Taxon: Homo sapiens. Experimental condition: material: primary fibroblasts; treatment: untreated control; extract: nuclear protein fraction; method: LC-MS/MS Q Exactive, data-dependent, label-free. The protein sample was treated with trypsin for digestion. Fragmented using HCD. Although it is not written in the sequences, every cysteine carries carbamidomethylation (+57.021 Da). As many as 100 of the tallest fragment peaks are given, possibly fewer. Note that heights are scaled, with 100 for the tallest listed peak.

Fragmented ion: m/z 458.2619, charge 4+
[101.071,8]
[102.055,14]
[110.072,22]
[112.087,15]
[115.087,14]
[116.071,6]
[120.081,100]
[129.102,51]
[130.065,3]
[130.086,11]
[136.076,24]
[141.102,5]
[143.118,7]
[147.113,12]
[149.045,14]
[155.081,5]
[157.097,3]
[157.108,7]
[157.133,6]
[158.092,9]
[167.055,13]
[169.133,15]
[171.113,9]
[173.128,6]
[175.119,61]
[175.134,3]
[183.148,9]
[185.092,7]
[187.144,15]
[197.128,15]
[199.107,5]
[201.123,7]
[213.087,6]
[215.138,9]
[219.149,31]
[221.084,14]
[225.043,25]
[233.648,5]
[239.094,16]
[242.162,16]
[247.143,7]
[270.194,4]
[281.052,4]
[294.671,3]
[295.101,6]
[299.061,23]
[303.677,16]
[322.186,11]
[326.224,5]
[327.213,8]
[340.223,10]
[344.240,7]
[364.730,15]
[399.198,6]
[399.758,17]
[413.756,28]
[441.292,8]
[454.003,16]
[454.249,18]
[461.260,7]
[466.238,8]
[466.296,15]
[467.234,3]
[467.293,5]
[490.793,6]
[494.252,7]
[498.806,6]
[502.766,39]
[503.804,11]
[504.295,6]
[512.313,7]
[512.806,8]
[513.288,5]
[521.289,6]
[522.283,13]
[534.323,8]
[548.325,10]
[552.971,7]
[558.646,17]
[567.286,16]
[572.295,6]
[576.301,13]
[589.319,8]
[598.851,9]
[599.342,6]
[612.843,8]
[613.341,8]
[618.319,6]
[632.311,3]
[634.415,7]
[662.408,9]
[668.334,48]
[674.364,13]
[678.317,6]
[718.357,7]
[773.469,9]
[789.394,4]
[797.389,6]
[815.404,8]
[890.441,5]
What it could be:
  RLGRPVFPTAEQFRR: firm
Molecular formula: C82H132N28O20 | Organism: Homo sapiens | Neutral mass: 1829.018 Da | Order taken from the database: P5-V6, P8-T9, Q12-R14
Labelled peaks:
m/z 101.071: imm(Q)
m/z 102.055: imm(E)
m/z 112.087: imm(R-NH3)
m/z 120.081: imm(F)
m/z 157.108: y1-H2O+
m/z 158.092: y1-NH3+
m/z 175.119: y1+
m/z 233.648: b4-NH3++
m/z 242.162: b4++
m/z 270.194: b2+
m/z 303.677: y4++
m/z 327.213: b3+
m/z 340.223: b6++
m/z 413.756: b7++
m/z 454.003: p-NH3++++
m/z 461.260: y3-NH3+
m/z 494.252: y8-NH3++
m/z 502.766: y8++
m/z 503.804: b9-H2O++
m/z 504.295: b9-NH3++
m/z 512.806: b9++
m/z 548.325: b10++
m/z 558.646: y14+++
m/z 576.301: y9++
m/z 589.319: y4-NH3+
m/z 612.843: b11++
m/z 613.341: b11++ 13C
m/z 662.408: b6-NH3+
m/z 674.364: y11++
m/z 718.357: y5-NH3+
m/z 789.394: y6-NH3+
m/z 890.441: y7-NH3+